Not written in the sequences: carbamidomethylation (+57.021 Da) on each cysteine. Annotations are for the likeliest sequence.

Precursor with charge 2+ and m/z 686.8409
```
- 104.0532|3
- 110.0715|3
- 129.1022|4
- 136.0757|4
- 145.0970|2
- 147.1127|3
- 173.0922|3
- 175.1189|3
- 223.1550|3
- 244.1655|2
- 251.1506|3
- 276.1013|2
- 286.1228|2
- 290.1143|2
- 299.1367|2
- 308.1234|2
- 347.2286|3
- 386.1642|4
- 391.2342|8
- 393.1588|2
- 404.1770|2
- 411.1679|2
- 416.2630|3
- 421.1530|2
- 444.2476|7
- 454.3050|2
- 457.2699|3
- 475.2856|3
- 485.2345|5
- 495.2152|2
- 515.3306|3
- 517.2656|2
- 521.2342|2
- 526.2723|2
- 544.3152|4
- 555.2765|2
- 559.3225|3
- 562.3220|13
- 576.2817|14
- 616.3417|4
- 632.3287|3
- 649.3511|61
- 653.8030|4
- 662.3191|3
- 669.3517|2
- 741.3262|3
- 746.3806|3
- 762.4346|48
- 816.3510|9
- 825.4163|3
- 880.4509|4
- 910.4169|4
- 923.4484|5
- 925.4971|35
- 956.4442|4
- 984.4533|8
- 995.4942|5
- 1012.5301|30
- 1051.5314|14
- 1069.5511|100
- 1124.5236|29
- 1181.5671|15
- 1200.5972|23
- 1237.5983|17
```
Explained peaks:
- 104.0532: M immonium
- 129.1022: y1-H2O
- 136.0757: Y immonium
- 145.0970: a2
- 147.1127: y1
- 173.0922: b2
- 276.1013: internal-MGS
- 286.1228: b3-H2O
- 290.1143: internal-TMG
- 308.1234: internal-GSY
- 347.2286: y3
- 404.1770: internal-SSQT
- 475.2856: y4
- 526.2723: y10-H2O 2+
- 562.3220: y5
- 632.3287: y6-NH3
- 649.3511: y6
- 762.4346: y7
- 925.4971: y8
- 995.4942: y9-NH3
- 1012.5301: y9
- 1051.5314: y10-H2O
- 1069.5511: y10
- 1200.5972: y11
Possible peptides:
#1 ATMGSYISSQTVK (very high, 99%)
Modifications: none; Precursor mass error: -2.3 ppm; Protein: Proteasome subunit beta (PPAR00522_LOCUS21067, A0A7S0YSK3); Protein positions: 79-91; Neutral mass: 1371.667 Da

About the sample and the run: Sample origin: Polytomella sp. SAG 198.80. Recorded for this sample: strain: SAG 198.80; material: cells; medium: HBP medium with butyrate (1 gC/L); time: exponential growth phase. The digestion used trypsin. Source instrument: Q Exactive HF.